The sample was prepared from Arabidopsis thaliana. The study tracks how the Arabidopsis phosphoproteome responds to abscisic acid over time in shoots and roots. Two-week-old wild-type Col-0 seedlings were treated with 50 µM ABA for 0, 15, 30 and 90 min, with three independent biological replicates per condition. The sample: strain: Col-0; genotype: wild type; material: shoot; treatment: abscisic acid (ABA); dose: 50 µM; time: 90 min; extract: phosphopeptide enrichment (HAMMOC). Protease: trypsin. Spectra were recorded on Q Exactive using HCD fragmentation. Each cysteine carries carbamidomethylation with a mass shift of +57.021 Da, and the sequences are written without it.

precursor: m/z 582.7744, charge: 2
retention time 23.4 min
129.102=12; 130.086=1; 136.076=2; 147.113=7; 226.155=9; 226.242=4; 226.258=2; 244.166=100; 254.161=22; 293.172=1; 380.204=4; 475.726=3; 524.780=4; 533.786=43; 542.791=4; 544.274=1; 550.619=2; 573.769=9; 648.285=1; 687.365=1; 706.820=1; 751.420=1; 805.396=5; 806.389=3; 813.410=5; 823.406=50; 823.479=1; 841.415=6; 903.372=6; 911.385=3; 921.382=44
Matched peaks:
* 129.102 = y1-18
* 130.086 = y1-17
* 147.113 = y1
* 226.155 = y2-18
* 244.166 = y2
* 254.161 = b2
* 293.172 = b3-18
* 380.204 = b4-98
* 533.786 = prec-98^2+
* 573.769 = prec-18^2+
* 648.285 = b6
* 687.365 = y7
* 813.410 = y9-98
* 823.406 = b9-98
* 903.372 = b9-18
* 911.385 = y9
* 921.382 = b9
Likeliest peptide: RPGS(ph)GISADPK (98%)
Elemental formula: C45H78N15O19P
Precursor mass error: +0.6 ppm
Explained intensity: 89%
Bond coverage: 5 of 10
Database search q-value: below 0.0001
Measured neutral mass: 1163.534 Da